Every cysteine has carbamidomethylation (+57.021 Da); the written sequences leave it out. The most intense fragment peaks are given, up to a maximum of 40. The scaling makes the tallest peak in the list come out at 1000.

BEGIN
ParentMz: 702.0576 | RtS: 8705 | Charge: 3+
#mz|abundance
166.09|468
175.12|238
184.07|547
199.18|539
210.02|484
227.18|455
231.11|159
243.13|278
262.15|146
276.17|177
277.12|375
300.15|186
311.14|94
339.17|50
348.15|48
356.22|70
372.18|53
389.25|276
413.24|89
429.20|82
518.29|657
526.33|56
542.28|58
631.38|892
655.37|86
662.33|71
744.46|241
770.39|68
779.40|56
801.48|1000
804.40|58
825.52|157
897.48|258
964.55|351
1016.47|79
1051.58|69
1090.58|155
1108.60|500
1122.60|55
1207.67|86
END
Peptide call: LIIEGLEEVGSYGLLELTR
Estimated probability: 0.99
Formula: C95H158N22O31; Calculated monoisotopic mass: 2103.1463 Da; Error: +2.2 ppm; Matched intensity: 69%; Bonds covered: 13 of 18; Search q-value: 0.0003; Precursor neutral mass: 2103.151 Da
Matched peaks:
* 175.12 = y(1)
* 199.18 = a(2)
* 227.18 = b(2)
* 243.13 = int(IE)
* 276.17 = y(2)
* 300.15 = int(IEG)
* 356.22 = int(IIE)
* 372.18 = int(LEE)
* 389.25 = y(3)
* 413.24 = int(IIEG)
* 429.20 = int(EGLE)
* 518.29 = y(4)
* 526.33 = b(5)
* 631.38 = y(5)
* 744.46 = y(6)
* 801.48 = y(7)
* 897.48 = b(8)
* 964.55 = y(8)
* 1051.58 = y(9)
* 1090.58 = y(10)-H2O
* 1108.60 = y(10)
* 1122.60 = b(11)-H2O
* 1207.67 = y(11)

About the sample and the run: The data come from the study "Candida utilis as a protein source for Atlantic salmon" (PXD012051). Organism of origin: Salmo salar. Atlantic salmon were fed a fishmeal control diet or diets with soybean meal and/or Candida utilis yeast to study distal intestine responses and plasma proteome changes. Plasma from four fish per diet (fishmeal, soybean meal, soybean meal plus 200 g/kg C. utilis, fishmeal plus 200 g/kg C. utilis) was sampled after 30 days of feeding and analysed by label-free proteomics. The sample: material: blood plasma. Enzyme: trypsin. The experiment used Q Exactive as its mass spectrometer.